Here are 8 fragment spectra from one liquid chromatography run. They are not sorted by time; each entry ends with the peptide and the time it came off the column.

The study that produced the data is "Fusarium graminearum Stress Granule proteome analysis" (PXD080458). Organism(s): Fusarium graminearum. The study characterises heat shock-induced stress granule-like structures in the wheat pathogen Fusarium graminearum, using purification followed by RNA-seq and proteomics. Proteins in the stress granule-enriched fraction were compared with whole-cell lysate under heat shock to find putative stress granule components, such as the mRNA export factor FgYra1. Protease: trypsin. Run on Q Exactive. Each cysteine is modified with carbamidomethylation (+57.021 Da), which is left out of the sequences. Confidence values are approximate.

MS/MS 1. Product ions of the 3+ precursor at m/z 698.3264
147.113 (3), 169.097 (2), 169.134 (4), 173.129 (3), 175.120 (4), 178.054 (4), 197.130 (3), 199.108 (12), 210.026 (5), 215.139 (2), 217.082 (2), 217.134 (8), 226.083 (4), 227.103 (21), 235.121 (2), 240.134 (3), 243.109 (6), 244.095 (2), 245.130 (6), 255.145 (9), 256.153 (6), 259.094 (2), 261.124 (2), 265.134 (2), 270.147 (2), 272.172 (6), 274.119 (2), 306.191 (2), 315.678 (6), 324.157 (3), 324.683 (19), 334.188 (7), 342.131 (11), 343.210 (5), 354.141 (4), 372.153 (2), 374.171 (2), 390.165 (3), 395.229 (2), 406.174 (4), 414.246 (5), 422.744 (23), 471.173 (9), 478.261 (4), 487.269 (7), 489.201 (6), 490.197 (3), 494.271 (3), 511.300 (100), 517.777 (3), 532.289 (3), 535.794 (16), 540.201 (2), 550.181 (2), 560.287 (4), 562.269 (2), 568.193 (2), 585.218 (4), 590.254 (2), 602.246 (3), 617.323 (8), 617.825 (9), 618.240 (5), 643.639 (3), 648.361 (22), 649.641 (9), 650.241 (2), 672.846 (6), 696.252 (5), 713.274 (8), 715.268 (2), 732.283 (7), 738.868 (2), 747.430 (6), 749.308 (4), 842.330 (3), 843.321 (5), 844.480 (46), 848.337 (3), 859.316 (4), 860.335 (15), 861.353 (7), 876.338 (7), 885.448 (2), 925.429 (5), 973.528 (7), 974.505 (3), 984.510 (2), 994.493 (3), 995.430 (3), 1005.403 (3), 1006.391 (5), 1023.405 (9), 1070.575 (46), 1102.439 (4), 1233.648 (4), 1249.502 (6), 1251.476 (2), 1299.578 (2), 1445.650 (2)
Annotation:
175.120: y1
272.172: y2
343.210: y3
414.246: y4
511.300: y5
256.153: y5 2+
648.361: y6
324.683: y6 2+
747.430: y7
844.480: y8
422.744: y8 2+
973.528: y9
487.269: y9 2+
1070.575: y10
535.794: y10 2+
1233.648: y11
617.323: y11 2+
245.130: b2
374.171: b3
489.201: b4
618.240: b5
732.283: b6
860.335: b7
1023.405: b8
1249.502: b10
255.145: y2-NH3
494.271: y5-NH3
478.261: y9-H2O 2+
672.846: y12-NH3 2+
715.268: b6-NH3
842.330: b7-H2O
843.321: b7-NH3
1005.403: b8-H2O
1006.391: b8-NH3
1102.439: b9-H2O
217.134: a2
169.097: int. PA
169.134: int. PV-CO
197.130: int. PV
199.108: int. PE-CO
226.083: int. EN-H2O
227.103: int. PE
235.121: int. HP
240.134: int. PAA
243.109: int. NQ
244.095: int. EN
261.124: int. YP
324.157: int. PEP
334.188: int. PVH
342.131: int. PED
354.141: int. ENQ-H2O
372.153: int. ENQ
390.165: int. YPE
406.174: int. NQY
471.173: int. PEDE
560.287: int. PEPVH
585.218: int. PEDEN
713.274: int. PEDENQ
617.825: y11 2+ M+1
Interpretation: FPEDENQYPEPVHPAAPR - confident
Elution time: 32.2 minutes

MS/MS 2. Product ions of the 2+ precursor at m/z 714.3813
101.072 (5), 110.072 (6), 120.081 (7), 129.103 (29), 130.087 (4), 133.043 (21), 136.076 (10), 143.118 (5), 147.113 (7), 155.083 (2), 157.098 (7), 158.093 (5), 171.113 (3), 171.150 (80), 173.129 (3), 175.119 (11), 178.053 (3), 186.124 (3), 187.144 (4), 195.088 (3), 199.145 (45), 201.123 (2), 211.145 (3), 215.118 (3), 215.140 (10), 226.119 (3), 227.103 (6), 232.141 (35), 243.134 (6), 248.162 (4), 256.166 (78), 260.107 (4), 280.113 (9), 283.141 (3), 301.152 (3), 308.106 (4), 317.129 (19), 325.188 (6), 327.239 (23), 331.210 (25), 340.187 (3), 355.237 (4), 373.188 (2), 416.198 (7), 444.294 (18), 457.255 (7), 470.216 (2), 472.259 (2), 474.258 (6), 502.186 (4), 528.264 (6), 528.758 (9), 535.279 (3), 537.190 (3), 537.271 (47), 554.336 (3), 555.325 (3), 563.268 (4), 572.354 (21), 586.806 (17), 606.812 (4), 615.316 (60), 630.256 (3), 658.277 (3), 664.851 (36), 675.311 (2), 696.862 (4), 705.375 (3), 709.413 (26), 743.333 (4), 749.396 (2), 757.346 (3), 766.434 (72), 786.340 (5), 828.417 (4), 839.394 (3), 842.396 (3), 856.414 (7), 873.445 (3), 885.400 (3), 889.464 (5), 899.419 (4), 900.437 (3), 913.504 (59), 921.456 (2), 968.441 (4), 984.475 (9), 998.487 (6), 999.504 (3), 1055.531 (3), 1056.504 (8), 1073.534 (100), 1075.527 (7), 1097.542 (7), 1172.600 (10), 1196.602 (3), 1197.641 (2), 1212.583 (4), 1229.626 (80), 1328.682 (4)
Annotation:
175.119: y1
232.141: y2
331.210: y3
444.294: y4
572.354: y5
709.413: y6
766.434: y7
913.504: y8
457.255: y8 2+
1073.534: y9
537.271: y9 2+
1172.600: y10
586.806: y10 2+
1229.626: y11
615.316: y11 2+
1328.682: y12
664.851: y12 2+
199.145: b2
256.166: b3
355.237: b4
856.414: b8
984.475: b9
158.093: y1-NH3
215.118: y2-NH3
555.325: y5-NH3
1056.504: y9-NH3
528.758: y9-NH3 2+
171.150: a2
327.239: a4
828.417: a8
705.375: parent-H2O 2+
129.103: int. VG-CO
157.098: int. VG
195.088: int. GH
260.107: int. VC
280.113: int. CF-CO
308.106: int. CF
317.129: int. GVC
416.198: int. VGVC
470.216: int. FGHQ
502.186: int. CFGH
101.072: imm Q
110.072: imm H
120.081: imm F
133.043: imm C(cam)
Interpretation: VVGVCFGHQIVGR - confident
Elution time: 37.2 minutes

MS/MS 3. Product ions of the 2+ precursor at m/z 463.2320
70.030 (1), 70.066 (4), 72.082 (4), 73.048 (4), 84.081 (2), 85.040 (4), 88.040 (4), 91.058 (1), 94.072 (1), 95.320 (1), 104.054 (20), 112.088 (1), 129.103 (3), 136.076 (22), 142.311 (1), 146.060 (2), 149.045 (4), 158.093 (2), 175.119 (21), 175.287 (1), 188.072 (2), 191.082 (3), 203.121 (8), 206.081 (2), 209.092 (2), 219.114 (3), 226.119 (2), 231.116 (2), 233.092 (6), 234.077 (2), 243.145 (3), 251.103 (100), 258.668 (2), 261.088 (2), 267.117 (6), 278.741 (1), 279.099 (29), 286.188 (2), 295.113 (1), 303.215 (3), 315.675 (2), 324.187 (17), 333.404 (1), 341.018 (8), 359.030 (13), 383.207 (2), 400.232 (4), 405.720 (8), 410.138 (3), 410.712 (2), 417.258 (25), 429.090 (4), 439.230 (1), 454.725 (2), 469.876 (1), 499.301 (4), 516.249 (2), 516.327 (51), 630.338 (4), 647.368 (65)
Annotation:
175.119: y1
303.215: y2
417.258: y3
516.327: y4
258.668: y4 2+
647.368: y5
324.187: y5 2+
405.720: y6 2+
279.099: b2
410.138: b3
158.093: y1-NH3
286.188: y2-NH3
400.232: y3-NH3
499.301: y4-NH3
630.338: y5-NH3
315.675: y5-NH3 2+
261.088: b2-H2O
88.040: a1
251.103: a2
454.725: parent-NH3 2+
203.121: int. MV-CO
231.116: int. MV
243.145: int. NK
267.117: int. YM-CO
295.113: int. YM
72.082: imm V
84.081: imm K-NH3
104.054: imm M
112.088: imm R-NH3
136.076: imm Y
Interpretation: DYMVNKR - confident
Elution time: 14.8 minutes

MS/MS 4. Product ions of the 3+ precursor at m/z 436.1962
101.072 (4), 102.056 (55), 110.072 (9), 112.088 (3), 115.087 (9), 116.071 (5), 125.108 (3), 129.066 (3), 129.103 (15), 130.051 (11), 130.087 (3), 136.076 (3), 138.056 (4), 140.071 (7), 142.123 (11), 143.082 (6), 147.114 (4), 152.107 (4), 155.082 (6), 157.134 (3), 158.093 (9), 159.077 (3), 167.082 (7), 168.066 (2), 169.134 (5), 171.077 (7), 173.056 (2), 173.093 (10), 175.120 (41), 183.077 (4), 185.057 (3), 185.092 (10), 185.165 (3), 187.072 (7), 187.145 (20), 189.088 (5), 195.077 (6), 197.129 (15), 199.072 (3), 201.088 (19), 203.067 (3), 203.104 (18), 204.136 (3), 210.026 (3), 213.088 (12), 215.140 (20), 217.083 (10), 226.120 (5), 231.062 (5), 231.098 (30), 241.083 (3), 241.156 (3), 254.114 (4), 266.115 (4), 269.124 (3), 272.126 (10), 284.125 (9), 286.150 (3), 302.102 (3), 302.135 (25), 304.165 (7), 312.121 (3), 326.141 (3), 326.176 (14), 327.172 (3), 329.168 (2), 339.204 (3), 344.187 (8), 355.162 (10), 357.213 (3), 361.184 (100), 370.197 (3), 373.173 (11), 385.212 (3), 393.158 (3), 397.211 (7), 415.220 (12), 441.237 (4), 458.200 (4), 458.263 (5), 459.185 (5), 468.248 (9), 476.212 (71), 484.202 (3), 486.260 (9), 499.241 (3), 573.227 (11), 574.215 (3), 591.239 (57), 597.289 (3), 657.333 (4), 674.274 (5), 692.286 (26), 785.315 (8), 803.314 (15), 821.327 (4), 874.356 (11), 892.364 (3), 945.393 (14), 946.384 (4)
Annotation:
175.120: y1
304.165: y2
361.184: y3
476.212: y4
591.239: y5
692.286: y6
821.327: y7
892.364: y8
215.140: b2
415.220: b4
486.260: b5
158.093: y1-NH3
286.150: y2-H2O
458.200: y4-H2O
459.185: y4-NH3
573.227: y5-H2O
574.215: y5-NH3
674.274: y6-H2O
803.314: y7-H2O
874.356: y8-H2O
945.393: y9-H2O
197.129: b2-H2O
397.211: b4-H2O
468.248: b5-H2O
597.289: b6-H2O
187.145: a2
458.263: a5
115.087: int. AA-CO
143.082: int. AA
159.077: int. GE-CO
173.056: int. DG
173.093: int. EA-CO
183.077: int. EA-H2O
187.072: int. GE
189.088: int. TD-CO
199.072: int. TD-H2O
201.088: int. EA
203.067: int. DD-CO
203.104: int. TE-CO
213.088: int. TE-H2O
217.083: int. TD
231.062: int. DD
231.098: int. TE
254.114: int. EAA-H2O
272.126: int. EAA
284.125: int. TEA-H2O
302.102: int. DGE
302.135: int. TEA
373.173: int. TEAA
102.056: imm E
112.088: imm R-NH3
Interpretation: LTEAAETDDGER - confident
Elution time: 14.8 minutes

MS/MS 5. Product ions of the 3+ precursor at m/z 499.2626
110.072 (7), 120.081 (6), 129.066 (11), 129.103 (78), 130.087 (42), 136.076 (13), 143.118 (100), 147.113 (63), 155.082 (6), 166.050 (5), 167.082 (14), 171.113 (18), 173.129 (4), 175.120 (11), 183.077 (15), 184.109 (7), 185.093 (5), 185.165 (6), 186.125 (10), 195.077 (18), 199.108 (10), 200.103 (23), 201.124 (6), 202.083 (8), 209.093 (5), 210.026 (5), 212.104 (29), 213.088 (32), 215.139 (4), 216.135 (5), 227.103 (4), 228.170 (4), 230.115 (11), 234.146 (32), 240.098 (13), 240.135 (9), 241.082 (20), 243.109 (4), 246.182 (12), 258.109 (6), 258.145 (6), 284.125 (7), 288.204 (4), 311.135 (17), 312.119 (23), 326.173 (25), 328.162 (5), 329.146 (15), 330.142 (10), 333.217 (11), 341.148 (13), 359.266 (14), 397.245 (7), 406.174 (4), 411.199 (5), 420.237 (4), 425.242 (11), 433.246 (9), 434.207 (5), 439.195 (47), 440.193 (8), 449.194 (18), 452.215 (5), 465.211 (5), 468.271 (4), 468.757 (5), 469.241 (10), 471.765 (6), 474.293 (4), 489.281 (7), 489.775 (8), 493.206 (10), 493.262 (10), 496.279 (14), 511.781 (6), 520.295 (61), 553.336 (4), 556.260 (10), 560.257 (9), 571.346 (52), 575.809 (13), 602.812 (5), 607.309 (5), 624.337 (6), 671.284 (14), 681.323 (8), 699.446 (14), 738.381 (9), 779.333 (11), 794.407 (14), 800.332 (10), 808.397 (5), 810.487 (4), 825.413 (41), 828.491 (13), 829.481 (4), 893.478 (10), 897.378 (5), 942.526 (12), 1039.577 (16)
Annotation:
147.113: y1
246.182: y2
359.266: y3
474.293: y4
571.346: y5
699.446: y6
828.491: y7
942.526: y8
471.765: y8 2+
1039.577: y9
520.295: y9 2+
258.109: b2
329.146: b3
129.103: y1-H2O
130.087: y1-NH3
228.170: y2-H2O
553.336: y5-H2O
511.781: y9-NH3 2+
575.809: y10-NH3 2+
240.098: b2-H2O
241.082: b2-NH3
311.135: b3-H2O
312.119: b3-NH3
439.195: b4-H2O
779.333: b7-H2O
560.257: b10-H2O 2+
230.115: a2
493.262: parent-H2O 3+
326.173: int. PDL
341.148: int. PNE
411.199: int. AQPN
425.242: int. PDLV
469.241: int. PNEK
681.323: int. PNEKPD
Interpretation: QEAQPNEKPDLVK - confident
Elution time: 20.0 minutes

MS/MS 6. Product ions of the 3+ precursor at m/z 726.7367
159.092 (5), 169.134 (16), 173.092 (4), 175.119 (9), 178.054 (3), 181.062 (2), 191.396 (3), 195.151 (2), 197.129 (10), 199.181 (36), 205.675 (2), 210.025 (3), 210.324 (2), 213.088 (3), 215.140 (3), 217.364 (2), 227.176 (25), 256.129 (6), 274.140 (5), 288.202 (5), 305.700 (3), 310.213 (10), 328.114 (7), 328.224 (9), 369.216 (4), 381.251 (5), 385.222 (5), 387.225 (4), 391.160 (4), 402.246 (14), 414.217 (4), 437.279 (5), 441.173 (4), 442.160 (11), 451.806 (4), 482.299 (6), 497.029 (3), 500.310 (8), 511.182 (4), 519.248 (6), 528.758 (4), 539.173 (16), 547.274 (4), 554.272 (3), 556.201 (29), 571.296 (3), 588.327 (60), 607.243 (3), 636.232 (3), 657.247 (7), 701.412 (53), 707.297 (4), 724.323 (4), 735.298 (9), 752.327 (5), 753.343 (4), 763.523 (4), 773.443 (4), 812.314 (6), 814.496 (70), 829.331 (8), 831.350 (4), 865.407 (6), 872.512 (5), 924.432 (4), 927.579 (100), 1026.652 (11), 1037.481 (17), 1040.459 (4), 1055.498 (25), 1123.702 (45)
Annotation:
175.119: y1
288.202: y2
402.246: y3
588.327: y4
701.412: y5
814.496: y6
927.579: y7
1026.652: y8
1123.702: y9
227.176: b2
328.224: b3
500.310: b5
1055.498: b10
385.222: y3-NH3
571.296: y4-NH3
310.213: b3-H2O
381.251: b4-H2O
482.299: b5-H2O
924.432: b9-NH3
199.181: a2
169.134: int. PV-CO
173.092: int. TA
197.129: int. PV
213.088: int. PD
215.140: int. LT
256.129: int. TAT-H2O
274.140: int. TAT
328.114: int. PDD
387.225: int. LTAT
414.217: int. LWN
441.173: int. DNNP
442.160: int. PDDN
556.201: int. PDDNN
159.092: imm W
Interpretation: LLTATPDDNNPVILLWNLR - confident
Elution time: 73.0 minutes

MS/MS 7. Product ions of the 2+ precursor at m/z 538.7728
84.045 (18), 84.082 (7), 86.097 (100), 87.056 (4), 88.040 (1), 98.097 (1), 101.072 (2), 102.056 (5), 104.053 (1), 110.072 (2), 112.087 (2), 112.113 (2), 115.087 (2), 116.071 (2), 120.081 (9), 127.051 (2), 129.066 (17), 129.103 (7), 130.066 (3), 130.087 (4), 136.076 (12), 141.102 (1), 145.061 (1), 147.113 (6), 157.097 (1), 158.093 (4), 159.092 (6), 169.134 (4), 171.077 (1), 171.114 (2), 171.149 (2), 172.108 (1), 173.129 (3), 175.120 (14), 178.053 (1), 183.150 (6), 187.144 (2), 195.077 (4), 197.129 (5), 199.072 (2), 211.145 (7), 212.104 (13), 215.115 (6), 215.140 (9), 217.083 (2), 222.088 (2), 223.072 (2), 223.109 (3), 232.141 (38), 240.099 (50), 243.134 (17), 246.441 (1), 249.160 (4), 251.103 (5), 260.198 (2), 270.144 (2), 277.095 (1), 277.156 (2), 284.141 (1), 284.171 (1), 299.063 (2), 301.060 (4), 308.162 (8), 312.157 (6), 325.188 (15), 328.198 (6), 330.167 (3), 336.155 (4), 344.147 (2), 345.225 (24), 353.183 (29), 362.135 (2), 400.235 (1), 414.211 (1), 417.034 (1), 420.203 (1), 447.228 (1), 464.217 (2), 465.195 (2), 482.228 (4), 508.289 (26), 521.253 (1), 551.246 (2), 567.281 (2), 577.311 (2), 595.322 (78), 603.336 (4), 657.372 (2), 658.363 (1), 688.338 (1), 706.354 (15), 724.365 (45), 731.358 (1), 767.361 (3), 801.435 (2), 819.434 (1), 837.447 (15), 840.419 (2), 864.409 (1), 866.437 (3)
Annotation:
175.120: y1
232.141: y2
345.225: y3
508.289: y4
595.322: y5
724.365: y6
837.447: y7
240.099: b2
353.183: b3
482.228: b4
158.093: y1-NH3
215.115: y2-NH3
328.198: y3-NH3
577.311: y5-H2O
706.354: y6-H2O
819.434: y7-H2O
222.088: b2-H2O
223.072: b2-NH3
336.155: b3-NH3
464.217: b4-H2O
465.195: b4-NH3
551.246: b5-H2O
84.045: a1
212.104: a2
325.188: a3
171.114: int. IG
199.072: int. ES-H2O
215.140: int. LE-CO
217.083: int. ES
223.109: int. SY-CO
243.134: int. LE
249.160: int. YI-CO
251.103: int. SY
277.156: int. YI
312.157: int. LES-H2O
330.167: int. LES
86.097: imm L/I
101.072: imm Q
102.056: imm E
112.087: imm R-NH3
136.076: imm Y
Interpretation: [Gln->pyro-Glu]-QQLESYIGR - confident
Elution time: 42.0 minutes

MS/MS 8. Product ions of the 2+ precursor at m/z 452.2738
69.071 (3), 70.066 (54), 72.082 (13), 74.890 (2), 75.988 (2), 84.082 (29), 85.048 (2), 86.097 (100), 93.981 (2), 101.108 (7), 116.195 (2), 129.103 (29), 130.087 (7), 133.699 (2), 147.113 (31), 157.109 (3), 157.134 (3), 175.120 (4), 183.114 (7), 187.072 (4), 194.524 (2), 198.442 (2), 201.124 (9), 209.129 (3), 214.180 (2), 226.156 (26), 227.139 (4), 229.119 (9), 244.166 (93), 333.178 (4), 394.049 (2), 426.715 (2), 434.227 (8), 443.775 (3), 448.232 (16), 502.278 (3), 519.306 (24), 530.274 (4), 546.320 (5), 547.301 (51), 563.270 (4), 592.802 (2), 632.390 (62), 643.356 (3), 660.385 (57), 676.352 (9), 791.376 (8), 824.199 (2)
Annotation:
147.113: y1
244.166: y2
448.232: b4
547.301: b5
660.385: b6
129.103: y1-H2O
130.087: y1-NH3
226.156: y2-H2O
227.139: y2-NH3
530.274: b5-NH3
643.356: b6-NH3
519.306: a5
632.390: a6
70.066: imm P
72.082: imm V
84.082: imm K-NH3
86.097: imm L/I
101.108: imm K
Interpretation: RGYAVLPK - confident
Likely interfering peptide: IDLETGEK (2+, m/z 452.73): b2 229.119, y3 333.178, y4 434.227, y5 563.270, y6 676.352, y7 791.376
Elution time: 23.6 minutes